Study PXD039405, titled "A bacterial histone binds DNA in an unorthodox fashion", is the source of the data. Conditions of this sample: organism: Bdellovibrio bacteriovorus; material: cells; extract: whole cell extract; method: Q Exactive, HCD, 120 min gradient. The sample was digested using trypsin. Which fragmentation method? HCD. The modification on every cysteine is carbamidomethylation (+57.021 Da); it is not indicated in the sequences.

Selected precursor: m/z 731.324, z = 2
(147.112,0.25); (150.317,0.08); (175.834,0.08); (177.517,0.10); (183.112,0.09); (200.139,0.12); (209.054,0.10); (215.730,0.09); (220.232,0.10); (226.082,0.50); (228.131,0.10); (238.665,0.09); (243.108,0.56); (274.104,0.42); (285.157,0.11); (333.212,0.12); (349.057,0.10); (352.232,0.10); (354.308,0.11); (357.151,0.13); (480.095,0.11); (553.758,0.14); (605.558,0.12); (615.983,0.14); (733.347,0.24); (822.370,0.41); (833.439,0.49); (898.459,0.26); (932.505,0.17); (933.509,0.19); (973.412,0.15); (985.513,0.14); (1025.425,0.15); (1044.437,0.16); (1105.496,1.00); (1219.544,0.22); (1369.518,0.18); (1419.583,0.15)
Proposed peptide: NQNPWSECN(+0.98)LAK, probability 70%
Observed mass: 1460.633 Da
Explained peaks: 147.11: y1+ | 822.37: y7+ | 1105.50: y9+ | 1219.54: y10+ | 243.11: b2+ | 357.15: b3+ | 200.14: y2-H2O+ | 226.08: b2-NH3+